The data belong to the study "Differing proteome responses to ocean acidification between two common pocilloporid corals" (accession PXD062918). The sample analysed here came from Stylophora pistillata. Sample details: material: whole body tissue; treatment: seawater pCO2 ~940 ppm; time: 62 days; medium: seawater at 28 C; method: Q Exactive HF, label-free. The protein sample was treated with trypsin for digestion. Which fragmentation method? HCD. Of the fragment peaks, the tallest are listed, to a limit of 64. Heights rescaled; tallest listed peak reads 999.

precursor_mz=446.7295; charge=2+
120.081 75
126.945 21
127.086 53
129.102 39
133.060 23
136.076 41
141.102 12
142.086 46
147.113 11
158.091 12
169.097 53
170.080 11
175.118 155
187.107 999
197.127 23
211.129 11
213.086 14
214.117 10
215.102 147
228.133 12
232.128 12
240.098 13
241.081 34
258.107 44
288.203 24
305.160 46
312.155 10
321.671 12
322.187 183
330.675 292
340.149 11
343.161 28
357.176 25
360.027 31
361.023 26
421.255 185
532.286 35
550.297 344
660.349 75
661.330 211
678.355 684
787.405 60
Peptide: DVQEVFR
Estimated probability: 99%
Modifications: none
Matched intensity: 86%
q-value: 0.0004
Protein: RNA helicase (Ddx39b, A0A2B4R8X2)
Position in protein: 210-216
Protein's organism: Stylophora pistillata
Neutral mass: 891.444 Da
Fragment annotation:
ion	m/z
immonium F	120.081
y1-NH3+	158.091
y1+	175.118
a2+	187.107
b2+	215.102
internal-VQ	228.133
internal-QE-H2O	240.098
internal-QE	258.107
y2-NH3+	305.160
y2+	322.187
y5-H2O++	330.675
b3+	343.161
internal-VQE	357.176
y3+	421.255
y4-H2O+	532.286
y4+	550.297
y5-H2O+	660.349
y5-NH3+	661.330
y5+	678.355